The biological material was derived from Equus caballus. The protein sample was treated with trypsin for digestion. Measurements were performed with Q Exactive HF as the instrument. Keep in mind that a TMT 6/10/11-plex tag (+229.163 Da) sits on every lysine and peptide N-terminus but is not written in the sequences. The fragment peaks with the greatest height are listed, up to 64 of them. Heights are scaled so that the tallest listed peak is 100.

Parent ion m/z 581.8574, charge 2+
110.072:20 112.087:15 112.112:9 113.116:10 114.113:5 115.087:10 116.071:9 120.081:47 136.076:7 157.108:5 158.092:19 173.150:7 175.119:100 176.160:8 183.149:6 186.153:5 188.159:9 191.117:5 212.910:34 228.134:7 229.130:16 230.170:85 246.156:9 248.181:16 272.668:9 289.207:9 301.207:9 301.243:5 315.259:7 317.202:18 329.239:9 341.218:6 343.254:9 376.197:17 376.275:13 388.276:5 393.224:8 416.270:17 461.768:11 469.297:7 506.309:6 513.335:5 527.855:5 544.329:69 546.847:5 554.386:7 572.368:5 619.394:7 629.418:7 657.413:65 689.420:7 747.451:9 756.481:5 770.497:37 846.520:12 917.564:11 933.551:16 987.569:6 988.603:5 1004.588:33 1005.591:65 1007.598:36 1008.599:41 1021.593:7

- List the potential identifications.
  SVQLLFAR
Confidence: 99%
Also possible: none found

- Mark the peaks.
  {"112.087": "Imm-R-NH3", "120.081": "Imm-F", "157.108": "y1-H2O+", "158.092": "y1-NH3+", "175.119": "y1+", "228.134": "int(VQ)", "229.130": "y2-NH3+", "230.170": "intact tag", "246.156": "y2+", "289.207": "a1+", "317.202": "b1+", "341.218": "int(VQL)", "376.197": "y3-NH3+", "388.276": "a2+", "393.224": "y3+", "416.270": "b2+", "506.309": "y4+", "544.329": "b3+", "619.394": "y5+", "629.418": "a4+", "657.413": "b4+", "747.451": "y6+", "770.497": "b5+", "846.520": "y7+", "917.564": "b6+", "988.603": "b7+"}